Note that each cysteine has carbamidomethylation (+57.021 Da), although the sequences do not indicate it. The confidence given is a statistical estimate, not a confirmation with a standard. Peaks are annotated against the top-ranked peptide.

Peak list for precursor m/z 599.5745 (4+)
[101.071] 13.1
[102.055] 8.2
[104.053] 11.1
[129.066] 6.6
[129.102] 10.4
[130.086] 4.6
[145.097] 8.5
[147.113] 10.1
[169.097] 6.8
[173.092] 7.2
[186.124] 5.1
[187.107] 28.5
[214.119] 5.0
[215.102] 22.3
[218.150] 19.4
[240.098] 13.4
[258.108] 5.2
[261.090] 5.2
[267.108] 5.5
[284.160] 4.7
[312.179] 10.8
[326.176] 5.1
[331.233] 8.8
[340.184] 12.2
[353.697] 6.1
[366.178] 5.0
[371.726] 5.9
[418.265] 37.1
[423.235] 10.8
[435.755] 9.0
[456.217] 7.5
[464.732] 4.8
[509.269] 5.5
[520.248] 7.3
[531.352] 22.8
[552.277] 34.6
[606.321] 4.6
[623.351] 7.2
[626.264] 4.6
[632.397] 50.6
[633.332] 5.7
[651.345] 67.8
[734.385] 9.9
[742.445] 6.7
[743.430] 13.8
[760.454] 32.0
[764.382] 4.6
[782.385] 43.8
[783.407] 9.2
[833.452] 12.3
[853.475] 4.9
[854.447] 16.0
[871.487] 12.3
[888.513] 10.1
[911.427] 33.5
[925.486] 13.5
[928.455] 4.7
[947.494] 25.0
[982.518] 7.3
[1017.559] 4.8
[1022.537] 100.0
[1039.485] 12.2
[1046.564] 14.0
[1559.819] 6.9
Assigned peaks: 147.113 y1 +K | 783.407 y8 | 854.447 y9 +A | 925.486 y10 +A | 1022.537 y11 +P | 1559.819 y17 | 215.102 b2 +DV | 947.494 b20(2+) | 129.102 y1-H2O | 130.086 y1-NH3 | 186.124 y2-H2O | 187.107 a2 | 509.269 int PDKPA | 606.321 int PDKPAP | 101.071 Q immonium
Candidates, best first:
1) DVLPDKPAPGAVNVPAAGSHLGQGK [90%]
Mods: none; Formula: C105H171N31O33; Calculated monoisotopic mass: 2394.2656 Da; Explained intensity: 29%; Neutral mass: 2394.269 Da; Order not shown by the fragments: D1-V2, L3-A8, P9-V14, G18-H20, L21-G24

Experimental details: The peptides result from digestion with trypsin. The instrument was Orbitrap Fusion Lumos.